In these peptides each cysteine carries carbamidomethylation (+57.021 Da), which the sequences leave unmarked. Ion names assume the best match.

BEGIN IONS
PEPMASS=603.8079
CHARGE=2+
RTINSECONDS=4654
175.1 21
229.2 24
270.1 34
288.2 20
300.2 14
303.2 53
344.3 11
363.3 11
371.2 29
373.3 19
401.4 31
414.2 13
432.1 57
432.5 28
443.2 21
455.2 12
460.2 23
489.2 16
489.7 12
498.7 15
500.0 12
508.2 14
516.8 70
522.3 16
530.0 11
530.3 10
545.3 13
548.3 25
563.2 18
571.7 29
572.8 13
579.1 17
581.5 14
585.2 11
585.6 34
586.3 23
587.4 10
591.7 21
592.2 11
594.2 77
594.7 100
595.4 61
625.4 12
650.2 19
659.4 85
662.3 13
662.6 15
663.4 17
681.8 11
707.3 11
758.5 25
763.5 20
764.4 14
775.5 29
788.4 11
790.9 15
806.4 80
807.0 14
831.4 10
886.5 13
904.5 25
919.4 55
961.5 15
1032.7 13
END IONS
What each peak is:
y2 +QR	303.2
y3 +E	432.1
y4 +L	545.3
y5 +N	659.4
y6 +M[Oxidation]	806.4
y7 +L	919.4
y7++	460.2
y8++ +L	516.8
b3 +SSL	288.2
b4 +L	401.4
b5 +M[Oxidation]	548.3
b6 +N	662.3
b7 +L	775.5
b8 +E	904.5
y6-H2O	788.4
b3-H2O	270.1
b5-H2O	530.3
b7-NH3	758.5
b8-H2O	886.5
a4	373.3
b2 or y1	175.1
precursor-H2O++	594.7
Top hit: SSLLM[Oxidation]NLEQR (confidence 99%)
Elemental formula: C49H87N15O18S
Calculated mass: 1205.6074 Da
Mass error: -5.1 ppm
Backbone bonds with an ion: 7 of 9
Neutral mass: 1205.601 Da

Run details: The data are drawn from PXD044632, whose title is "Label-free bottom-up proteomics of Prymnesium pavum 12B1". Derived from Prymnesium parvum. Conditions of this sample: strain: 12B1; material: lyophilized cell pellet; extract: tryptic peptides (urea/SDS lysate). Proteins were cut into peptides with trypsin. For these measurements the instrument was Orbitrap Fusion and fragmentation was done by CID. Fragments were measured at unit resolution, so match them within 0.5 m/z.